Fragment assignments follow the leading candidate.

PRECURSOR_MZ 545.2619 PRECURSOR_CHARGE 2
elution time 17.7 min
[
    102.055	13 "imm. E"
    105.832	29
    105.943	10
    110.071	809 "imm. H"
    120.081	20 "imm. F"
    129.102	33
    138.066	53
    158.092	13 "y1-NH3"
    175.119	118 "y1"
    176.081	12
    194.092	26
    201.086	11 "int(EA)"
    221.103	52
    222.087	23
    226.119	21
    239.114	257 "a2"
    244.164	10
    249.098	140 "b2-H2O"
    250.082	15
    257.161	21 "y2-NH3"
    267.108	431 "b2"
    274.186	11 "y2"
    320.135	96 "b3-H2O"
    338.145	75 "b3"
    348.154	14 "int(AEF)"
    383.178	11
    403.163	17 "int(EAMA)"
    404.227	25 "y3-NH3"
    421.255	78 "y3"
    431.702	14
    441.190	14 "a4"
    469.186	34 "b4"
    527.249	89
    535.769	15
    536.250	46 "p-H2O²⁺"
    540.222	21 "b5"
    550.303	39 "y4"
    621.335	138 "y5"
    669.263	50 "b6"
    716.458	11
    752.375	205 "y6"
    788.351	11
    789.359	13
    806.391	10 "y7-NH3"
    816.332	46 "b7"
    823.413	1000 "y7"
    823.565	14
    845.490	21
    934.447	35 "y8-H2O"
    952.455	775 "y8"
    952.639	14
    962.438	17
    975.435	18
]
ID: HEAMAEFVR
Probability correct: 99%
Chemical formula: C47H72N14O14S; Error: +1.8 ppm; Explained intensity: 90%; Bonds covered: 8 of 8; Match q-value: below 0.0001; Protein match: Alanine--glyoxylate transaminase (Amuc_0703, B2UQ05); Protein positions: 265-273; Neutral mass: 1088.509 Da; Order not fixed by the main ion series: none

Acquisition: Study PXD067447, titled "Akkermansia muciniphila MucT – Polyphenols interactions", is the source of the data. Taxonomy: Akkermansia muciniphila ATCC BAA-835. Proteolysis was carried out with trypsin. Instrument = Orbitrap Exploris 480; fragmentation = HCD.